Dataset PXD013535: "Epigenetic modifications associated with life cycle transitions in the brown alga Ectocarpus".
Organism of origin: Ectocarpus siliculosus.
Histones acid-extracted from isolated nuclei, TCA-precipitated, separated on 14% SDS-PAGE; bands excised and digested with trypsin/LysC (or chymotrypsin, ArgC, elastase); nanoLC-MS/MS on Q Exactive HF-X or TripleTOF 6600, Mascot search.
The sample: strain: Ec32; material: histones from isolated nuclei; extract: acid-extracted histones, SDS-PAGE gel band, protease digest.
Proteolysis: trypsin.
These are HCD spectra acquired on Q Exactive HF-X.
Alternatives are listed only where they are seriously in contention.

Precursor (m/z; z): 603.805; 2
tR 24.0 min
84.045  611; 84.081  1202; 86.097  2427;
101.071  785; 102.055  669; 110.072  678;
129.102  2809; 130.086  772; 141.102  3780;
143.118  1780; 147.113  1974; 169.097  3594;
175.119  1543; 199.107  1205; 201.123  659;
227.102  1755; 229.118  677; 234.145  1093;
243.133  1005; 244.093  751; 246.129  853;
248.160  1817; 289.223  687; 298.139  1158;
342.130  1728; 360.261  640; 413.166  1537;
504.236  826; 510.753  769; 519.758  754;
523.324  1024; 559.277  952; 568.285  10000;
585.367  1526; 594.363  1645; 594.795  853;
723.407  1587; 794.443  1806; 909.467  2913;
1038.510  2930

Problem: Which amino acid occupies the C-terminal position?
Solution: K, lysine.

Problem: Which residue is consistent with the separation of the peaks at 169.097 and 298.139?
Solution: It works out to 129.042, which fits glutamate (E) (residue mass 129.043).

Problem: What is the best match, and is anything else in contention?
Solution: APEDAEAYAK(me)K
Chance of being right: 0.90
Alternative assignments: -

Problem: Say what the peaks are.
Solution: E-H2O immonium 84.045, K-NH3 immonium 84.081, E immonium 102.055, y1-H2O 129.102, y1-NH3 130.086, a2 141.102, y1 147.113, b2 169.097, internal-PE-CO 199.107, internal-PE 227.102, y2 289.223, b3 298.139, internal-PED 342.130, y3 360.261, b4 413.166, y9-H2O²⁺ 510.753, y9²⁺ 519.758, y4 523.324, y10-H2O²⁺ 559.277, y10²⁺ 568.285, y5 594.363, precursor-H2O²⁺ 594.795, y6 723.407, y7 794.443, y8 909.467, y9 1038.510

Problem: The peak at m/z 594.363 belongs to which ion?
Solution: m/z: 594.363 | Ion: y5 | Description: the last 5 residues (AYAKK), charge 1+

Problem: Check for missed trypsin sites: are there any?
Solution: No, none.